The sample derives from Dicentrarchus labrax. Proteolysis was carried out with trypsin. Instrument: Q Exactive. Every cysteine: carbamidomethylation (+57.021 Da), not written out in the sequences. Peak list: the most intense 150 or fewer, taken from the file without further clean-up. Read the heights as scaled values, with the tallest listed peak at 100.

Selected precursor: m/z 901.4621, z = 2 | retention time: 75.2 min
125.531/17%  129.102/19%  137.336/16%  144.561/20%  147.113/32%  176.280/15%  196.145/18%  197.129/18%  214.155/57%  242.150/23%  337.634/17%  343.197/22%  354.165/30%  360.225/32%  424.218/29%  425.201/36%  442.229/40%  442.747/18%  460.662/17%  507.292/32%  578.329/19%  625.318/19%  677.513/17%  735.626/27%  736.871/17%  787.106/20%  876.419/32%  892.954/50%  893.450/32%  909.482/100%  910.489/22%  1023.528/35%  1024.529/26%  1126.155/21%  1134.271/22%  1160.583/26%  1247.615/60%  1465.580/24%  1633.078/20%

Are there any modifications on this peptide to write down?
Nope.

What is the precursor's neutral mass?
The expression (m/z − 1.00728) × 2 evaluates to 1800.910 Da.

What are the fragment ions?
y1-H2O	129.10
y1	147.11
a2	214.16
b2	242.15
a3	343.20
b3-NH3	354.17
y3	360.23
b4-H2O	424.22
b4-NH3	425.20
b4	442.23
y4	507.29
y5	578.33
b6-NH3	625.32
b8-NH3	876.42
parent-NH3++	892.95
parent-NH3++ 13C	893.45
y8	909.48
y8 13C	910.49
y9	1023.53
y9 13C	1024.53
y10	1160.58
y11	1247.62

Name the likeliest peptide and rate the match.
QIEAISHNPSFAFNVK
Reliability: 99%

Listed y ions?
y1, y3, y4, y5, y8, y9, y10 and y11.

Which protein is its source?
Collagen type VI alpha 3 chain (A0A8C4H2E7), residues 784 to 799; it is shared, with other genes numbering 2.